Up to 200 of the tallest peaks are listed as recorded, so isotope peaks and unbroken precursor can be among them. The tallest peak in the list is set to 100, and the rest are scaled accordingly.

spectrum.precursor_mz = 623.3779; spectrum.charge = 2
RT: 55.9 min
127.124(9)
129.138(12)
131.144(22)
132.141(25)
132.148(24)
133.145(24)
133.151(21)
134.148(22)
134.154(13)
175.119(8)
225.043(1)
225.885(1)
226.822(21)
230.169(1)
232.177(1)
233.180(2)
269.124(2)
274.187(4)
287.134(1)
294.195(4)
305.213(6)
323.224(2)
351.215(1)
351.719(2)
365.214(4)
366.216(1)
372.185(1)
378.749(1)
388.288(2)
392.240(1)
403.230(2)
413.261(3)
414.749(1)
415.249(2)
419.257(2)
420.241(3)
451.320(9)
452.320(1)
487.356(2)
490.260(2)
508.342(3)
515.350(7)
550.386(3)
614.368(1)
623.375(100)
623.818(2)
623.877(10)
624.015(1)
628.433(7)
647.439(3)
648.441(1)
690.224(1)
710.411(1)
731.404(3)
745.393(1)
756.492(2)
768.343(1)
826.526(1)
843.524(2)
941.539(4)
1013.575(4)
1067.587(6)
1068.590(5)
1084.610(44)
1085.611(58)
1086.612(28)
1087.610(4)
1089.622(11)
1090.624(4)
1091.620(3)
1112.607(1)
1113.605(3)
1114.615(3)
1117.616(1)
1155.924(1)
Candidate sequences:
1. (+304.21)-PIIQSVER [fairly confident, 90%]
Modified residues: a TMTpro tag on the N-terminus
Elemental formula: C49[13C]7H97N13[15N]2O16
Calculated monoisotopic mass: 1244.7413 Da
Mass error: -0.1 ppm
Bonds covered: 5 of 7
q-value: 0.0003
Neutral mass: 1244.741 Da
Peak annotations:
175.119 → y1+
403.230 → y3+
490.260 → y4+
731.404 → y6+
515.350 → b2+
628.433 → b3+
756.492 → b4+
843.524 → b5+
287.134 → y2-NH3+
487.356 → a2+
614.368 → p-H2O++
623.375 → p++
305.213 → tag ion
127.124 → reporter ion
129.138 → reporter ion
131.144 → reporter ion
132.141 → reporter ion
132.148 → reporter ion
133.145 → reporter ion
133.151 → reporter ion
134.148 → reporter ion
134.154 → reporter ion
623.877 → p++ 13C

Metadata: Enzyme used for proteolysis: trypsin. The spectra were recorded on Orbitrap Fusion Lumos.